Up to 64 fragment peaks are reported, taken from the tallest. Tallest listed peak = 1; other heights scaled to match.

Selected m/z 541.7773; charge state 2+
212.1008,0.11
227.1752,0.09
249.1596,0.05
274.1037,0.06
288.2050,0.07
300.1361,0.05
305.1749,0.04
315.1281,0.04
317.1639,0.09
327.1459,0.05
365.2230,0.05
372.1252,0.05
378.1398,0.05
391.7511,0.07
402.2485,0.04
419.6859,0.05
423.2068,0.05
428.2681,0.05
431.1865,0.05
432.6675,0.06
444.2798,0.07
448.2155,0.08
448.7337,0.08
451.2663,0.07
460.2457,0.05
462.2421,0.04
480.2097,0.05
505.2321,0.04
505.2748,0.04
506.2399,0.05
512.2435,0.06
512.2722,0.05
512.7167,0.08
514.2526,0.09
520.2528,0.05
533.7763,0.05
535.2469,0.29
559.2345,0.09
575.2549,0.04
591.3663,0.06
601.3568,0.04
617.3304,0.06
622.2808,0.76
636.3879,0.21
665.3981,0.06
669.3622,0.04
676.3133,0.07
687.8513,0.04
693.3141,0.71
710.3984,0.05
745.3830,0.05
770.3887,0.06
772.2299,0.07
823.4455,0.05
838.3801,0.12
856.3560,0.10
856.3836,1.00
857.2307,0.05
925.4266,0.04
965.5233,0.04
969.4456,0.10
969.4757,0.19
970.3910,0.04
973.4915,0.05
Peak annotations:
227.18 b2
274.10 internal SAD
419.69 y8-H2O 2+
431.19 y4-NH3
448.22 y4
535.25 y5
617.33 b6-H2O
622.28 y6
693.31 y7
838.38 y8-H2O
856.38 y8
969.48 y9
Peptide call: ILYASSSADR
Probability: 0.99
Lower-ranked matches: none close
Mods: none; Precursor mass error: -0.3 ppm; Explained intensity: 52%; Bond coverage: 6 of 9; Protein match: histidine kinase (CCNA_00623, A0A0H3C466); Position in protein: 255-264; Protein's organism: Caulobacter vibrioides; Residues whose order the peaks leave open: S7-R10

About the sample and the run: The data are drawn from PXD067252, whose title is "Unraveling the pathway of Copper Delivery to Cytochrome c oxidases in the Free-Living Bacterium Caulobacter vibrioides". Organism: Caulobacter vibrioides NA1000. Experimental condition: strain: NA1000; material: whole cells. Enzymatic digestion was performed using trypsin. The mass spectrometer used for acquisition was timsTOF Pro.